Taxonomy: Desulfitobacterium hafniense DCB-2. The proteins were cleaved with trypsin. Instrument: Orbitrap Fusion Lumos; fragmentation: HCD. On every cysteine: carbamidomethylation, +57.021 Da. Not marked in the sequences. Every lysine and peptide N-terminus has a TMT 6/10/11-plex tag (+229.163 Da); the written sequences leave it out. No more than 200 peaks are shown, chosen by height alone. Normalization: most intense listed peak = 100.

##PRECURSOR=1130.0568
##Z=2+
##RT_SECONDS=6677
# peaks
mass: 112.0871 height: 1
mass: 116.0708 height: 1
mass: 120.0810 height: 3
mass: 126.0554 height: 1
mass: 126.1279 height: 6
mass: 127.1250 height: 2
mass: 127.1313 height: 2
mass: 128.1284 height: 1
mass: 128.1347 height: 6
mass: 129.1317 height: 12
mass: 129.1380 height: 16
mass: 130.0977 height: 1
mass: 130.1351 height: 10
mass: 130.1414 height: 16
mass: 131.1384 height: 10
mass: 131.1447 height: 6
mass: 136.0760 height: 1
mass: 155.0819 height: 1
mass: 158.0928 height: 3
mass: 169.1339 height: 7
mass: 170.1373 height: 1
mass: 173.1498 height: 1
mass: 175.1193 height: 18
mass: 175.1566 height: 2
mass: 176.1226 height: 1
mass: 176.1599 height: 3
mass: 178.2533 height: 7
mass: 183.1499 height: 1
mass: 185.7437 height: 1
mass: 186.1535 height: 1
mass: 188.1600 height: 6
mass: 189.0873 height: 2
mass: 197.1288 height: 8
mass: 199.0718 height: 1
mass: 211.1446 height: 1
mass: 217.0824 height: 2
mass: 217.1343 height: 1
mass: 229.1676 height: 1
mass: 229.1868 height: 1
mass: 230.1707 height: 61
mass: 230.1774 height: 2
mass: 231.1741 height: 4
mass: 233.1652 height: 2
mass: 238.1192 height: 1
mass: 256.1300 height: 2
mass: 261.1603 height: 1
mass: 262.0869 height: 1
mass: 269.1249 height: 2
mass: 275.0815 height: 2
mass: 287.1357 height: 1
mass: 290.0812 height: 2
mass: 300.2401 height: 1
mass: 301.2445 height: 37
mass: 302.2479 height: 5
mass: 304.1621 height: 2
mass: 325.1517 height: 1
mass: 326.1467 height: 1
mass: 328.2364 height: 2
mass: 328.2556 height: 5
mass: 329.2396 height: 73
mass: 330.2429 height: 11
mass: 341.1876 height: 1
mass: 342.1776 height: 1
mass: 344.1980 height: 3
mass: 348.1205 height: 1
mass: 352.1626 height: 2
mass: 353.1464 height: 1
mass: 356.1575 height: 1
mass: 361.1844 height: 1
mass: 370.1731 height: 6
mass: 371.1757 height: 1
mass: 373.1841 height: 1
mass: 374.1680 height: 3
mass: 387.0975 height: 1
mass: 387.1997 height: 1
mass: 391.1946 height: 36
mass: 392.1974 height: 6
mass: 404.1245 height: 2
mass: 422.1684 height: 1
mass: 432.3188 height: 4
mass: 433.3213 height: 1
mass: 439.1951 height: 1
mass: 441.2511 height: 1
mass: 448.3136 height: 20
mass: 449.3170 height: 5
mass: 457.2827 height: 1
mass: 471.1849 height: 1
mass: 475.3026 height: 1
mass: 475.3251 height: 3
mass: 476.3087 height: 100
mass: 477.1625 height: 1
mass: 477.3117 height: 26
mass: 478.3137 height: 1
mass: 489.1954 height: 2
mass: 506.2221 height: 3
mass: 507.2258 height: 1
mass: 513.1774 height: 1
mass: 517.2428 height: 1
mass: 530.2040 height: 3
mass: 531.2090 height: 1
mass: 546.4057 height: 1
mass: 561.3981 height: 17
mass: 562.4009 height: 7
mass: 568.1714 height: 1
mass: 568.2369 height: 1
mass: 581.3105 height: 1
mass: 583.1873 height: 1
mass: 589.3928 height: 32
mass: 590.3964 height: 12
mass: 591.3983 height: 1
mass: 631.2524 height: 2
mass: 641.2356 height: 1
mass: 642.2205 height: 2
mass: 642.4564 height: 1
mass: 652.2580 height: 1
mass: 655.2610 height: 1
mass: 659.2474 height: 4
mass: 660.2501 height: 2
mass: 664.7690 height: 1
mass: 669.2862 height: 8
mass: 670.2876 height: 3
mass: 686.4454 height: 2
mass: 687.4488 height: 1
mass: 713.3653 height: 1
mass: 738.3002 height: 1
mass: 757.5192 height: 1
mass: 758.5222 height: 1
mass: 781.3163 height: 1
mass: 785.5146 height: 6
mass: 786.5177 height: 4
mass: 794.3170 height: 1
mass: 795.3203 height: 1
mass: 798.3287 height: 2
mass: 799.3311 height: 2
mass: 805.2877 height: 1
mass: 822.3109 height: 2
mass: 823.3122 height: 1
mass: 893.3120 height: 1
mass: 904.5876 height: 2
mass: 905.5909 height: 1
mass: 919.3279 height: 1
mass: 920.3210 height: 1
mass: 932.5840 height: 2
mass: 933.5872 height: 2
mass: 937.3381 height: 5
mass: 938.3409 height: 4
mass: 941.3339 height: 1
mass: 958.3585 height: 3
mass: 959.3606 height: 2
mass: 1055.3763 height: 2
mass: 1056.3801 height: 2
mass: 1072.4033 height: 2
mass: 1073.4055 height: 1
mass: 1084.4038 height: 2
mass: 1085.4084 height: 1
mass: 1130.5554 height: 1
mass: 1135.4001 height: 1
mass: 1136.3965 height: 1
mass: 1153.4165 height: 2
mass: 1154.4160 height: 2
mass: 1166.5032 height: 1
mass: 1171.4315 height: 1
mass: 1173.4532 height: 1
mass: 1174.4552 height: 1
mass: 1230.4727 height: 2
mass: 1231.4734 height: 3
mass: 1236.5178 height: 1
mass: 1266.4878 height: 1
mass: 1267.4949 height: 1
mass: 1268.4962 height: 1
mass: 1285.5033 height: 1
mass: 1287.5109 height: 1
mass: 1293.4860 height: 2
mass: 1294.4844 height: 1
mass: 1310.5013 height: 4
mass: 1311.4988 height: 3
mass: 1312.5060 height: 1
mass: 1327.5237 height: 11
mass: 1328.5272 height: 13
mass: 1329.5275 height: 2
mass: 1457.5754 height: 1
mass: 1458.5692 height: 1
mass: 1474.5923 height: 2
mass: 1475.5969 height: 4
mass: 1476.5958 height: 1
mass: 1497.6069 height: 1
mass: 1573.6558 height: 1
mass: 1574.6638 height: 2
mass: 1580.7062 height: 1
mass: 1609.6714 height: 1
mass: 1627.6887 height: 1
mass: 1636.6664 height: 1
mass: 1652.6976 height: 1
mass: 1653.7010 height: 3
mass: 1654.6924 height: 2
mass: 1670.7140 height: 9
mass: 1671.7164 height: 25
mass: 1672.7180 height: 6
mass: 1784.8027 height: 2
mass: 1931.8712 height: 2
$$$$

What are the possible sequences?
- VFIPVFPGTNCEYDSER (confidence 0.99)

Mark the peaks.
175.1193 y(1) | 304.1621 y(2) | 391.1946 y(3) | 506.2221 y(4) | 669.2862 y(5) | 798.3287 y(6) | 958.3585 y(7) | 1072.4033 y(8) | 1173.4532 y(9) | 1230.4727 y(10) | 1327.5237 y(11) | 1474.5923 y(12) | 1573.6558 y(13) | 1670.7140 y(14) | 329.2396 b(1) | 476.3087 b(2) | 589.3928 b(3) | 686.4454 b(4) | 785.5146 b(5) | 932.5840 b(6) | 158.0928 y(1)-NH3 | 287.1357 y(2)-NH3 | 373.1841 y(3)-H2O | 374.1680 y(3)-NH3 | 489.1954 y(4)-NH3 | 652.2580 y(5)-NH3 | 941.3339 y(7)-NH3 | 1055.3763 y(8)-NH3 | 1310.5013 y(11)-NH3 | 655.2610 y(11)-H2O^2 | 1457.5754 y(12)-NH3 | 1652.6976 y(14)-H2O | 1653.7010 y(14)-NH3 | 301.2445 a(1) | 448.3136 a(2) | 561.3981 a(3) | 757.5192 a(5) | 904.5876 a(6) | 155.0819 PG internal | 169.1339 PV-CO internal | 183.1499 IP-CO internal | 189.0873 SE-CO internal | 197.1288 PV internal | 199.0718 SE-H2O internal | 211.1446 IP internal | 217.0824 SE internal | 233.1652 FI-CO internal | 238.1192 PGT-H2O internal | 256.1300 PGT internal | 261.1603 FI internal | 262.0869 CE-CO internal | 275.0815 NC internal | 290.0812 CE internal | 344.1980 PVF internal | 370.1731 PGTN internal | 404.1245 NCE internal | 441.2511 PVFP internal | 457.2827 FIPV internal | 530.2040 PGTNC internal | 568.1714 CEYD internal | 659.2474 PGTNCE internal | 112.0871 Imm-R-NH3 | 120.0810 Imm-F | 136.0760 Imm-Y | 230.1707 intact tag | 126.1279 reporter ion | 127.1250 reporter ion | 127.1313 reporter ion | 128.1284 reporter ion | 128.1347 reporter ion | 129.1317 reporter ion | 129.1380 reporter ion | 130.1351 reporter ion | 130.1414 reporter ion | 131.1384 reporter ion | 131.1447 reporter ion | 170.1373 PV-CO internal 13C | 176.1226 y(1) 13C | 231.1741 intact tag 13C | 302.2479 a(1) 13C | 330.2429 b(1) 13C | 371.1757 PGTN internal 13C | 392.1974 y(3) 13C | 449.3170 a(2) 13C | 477.3117 b(2) 13C | 478.3137 b(2) 13C2 | 507.2258 y(4) 13C | 531.2090 PGTNC internal 13C | 562.4009 a(3) 13C | 590.3964 b(3) 13C | 591.3983 b(3) 13C2 | 660.2501 PGTNCE internal 13C | 670.2876 y(5) 13C | 687.4488 b(4) 13C | 758.5222 a(5) 13C | 786.5177 b(5) 13C | 799.3311 y(6) 13C | 905.5909 a(6) 13C | 933.5872 b(6) 13C | 959.3606 y(7) 13C | 1056.3801 y(8)-NH3 13C | 1073.4055 y(8) 13C | 1174.4552 y(9) 13C | 1231.4734 y(10) 13C | 1311.4988 y(11)-NH3 13C | 1312.5060 y(11)-NH3 13C2 | 1328.5272 y(11) 13C | 1329.5275 y(11) 13C2 | 1458.5692 y(12)-NH3 13C | 1475.5969 y(12) 13C | 1476.5958 y(12) 13C2 | 1574.6638 y(13) 13C | 1654.6924 y(14)-NH3 13C